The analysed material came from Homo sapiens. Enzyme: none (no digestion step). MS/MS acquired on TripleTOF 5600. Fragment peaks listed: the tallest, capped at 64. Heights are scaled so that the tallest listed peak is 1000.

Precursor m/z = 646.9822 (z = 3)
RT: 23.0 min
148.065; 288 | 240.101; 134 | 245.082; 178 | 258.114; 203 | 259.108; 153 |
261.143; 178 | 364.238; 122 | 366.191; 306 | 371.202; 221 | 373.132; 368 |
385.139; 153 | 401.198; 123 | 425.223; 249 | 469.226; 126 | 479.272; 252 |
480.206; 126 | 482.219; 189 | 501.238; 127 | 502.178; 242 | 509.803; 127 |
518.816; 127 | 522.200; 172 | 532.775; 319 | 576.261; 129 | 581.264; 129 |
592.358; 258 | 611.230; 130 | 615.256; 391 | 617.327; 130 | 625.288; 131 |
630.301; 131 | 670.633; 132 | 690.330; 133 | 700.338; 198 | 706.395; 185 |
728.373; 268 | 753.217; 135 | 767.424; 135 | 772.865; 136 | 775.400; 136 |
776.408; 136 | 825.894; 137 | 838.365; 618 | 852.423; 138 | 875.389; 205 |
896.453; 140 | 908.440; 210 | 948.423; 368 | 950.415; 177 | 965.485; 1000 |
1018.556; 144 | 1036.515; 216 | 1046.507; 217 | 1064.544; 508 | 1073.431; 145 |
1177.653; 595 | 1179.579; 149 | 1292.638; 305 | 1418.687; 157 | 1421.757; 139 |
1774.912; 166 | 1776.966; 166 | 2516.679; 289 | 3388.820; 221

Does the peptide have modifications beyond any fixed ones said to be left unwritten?
None.

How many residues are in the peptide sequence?
17 residues.

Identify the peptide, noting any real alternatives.
ILHDINSDGVLDEQELE
Probability correct: 99%
Not ruled out: none

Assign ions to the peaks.
| m/z | ion |
|---|---|
| 148.07 | y1+ |
| 240.10 | internal-EQ-H2O |
| 245.08 | internal-DE |
| 258.11 | internal-EQ |
| 261.14 | y2+ |
| 364.24 | b3+ |
| 371.20 | internal-QEL |
| 479.27 | b4+ |
| 501.24 | y4-NH3+ |
| 502.18 | internal-DEQE |
| 532.78 | b10++ |
| 592.36 | b5+ |
| 706.40 | b6+ |
| 775.40 | b14++ |
| 776.41 | b7-NH3+ |
| 875.39 | y7+ |
| 896.45 | b16++ |
| 908.44 | b8+ |
| 948.42 | b9-NH3+ |
| 965.49 | b9+ |
| 1046.51 | b10-H2O+ |
| 1064.54 | b10+ |
| 1177.65 | b11+ |
| 1292.64 | b12+ |
| 1421.76 | b13+ |
| 1774.91 | b16-NH3+ |

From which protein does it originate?
Nucleobindin-1 (NUCB1, Q02818), residues 250 to 266.

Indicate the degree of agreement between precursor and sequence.
Since the calculated m/z is 646.9812, the error works out to +1.5 ppm.

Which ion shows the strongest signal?
The ion b9+ accounts for m/z 965.485: the first 9 residues (ILHDINSDG), charge 1+.